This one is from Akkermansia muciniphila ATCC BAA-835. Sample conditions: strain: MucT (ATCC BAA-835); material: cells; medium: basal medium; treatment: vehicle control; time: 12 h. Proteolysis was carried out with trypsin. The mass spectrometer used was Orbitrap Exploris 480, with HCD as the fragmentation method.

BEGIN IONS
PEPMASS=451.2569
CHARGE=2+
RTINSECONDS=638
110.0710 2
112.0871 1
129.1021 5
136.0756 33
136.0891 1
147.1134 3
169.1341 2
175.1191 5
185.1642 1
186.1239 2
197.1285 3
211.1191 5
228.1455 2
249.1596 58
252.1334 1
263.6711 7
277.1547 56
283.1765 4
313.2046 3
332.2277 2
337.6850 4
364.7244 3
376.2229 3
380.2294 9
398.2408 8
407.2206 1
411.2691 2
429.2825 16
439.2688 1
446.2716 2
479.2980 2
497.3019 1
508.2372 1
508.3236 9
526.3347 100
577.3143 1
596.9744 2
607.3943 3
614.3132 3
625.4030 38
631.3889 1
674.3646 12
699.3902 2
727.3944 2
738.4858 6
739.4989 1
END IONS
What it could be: {"ARPMSALR": "probable, 85%"}
Formula: C37H68N14O10S
Monoisotopic mass: 900.4964 Da
Precursor mass error: +3.2 ppm
Share of listed intensity explained: 9%
Backbone bonds with an ion: 5 of 7
Source protein: Citrate synthase (Amuc_1572, B2ULK6)
Location: 98-105
Species: Akkermansia muciniphila
Neutral mass: 900.499 Da
Specificity: one end was not made by the enzyme
Order not fixed by the main ion series: A1-R2, S5-A6
Peak assignments: 175.1191: y1, 446.2716: y4, 577.3143: y5, 674.3646: y6, 337.6850: y6++, 228.1455: b2, 614.3132: b6, 727.3944: b7, 407.2206: y7-NH3++, 211.1191: b2-NH3, 112.0871: imm R-NH3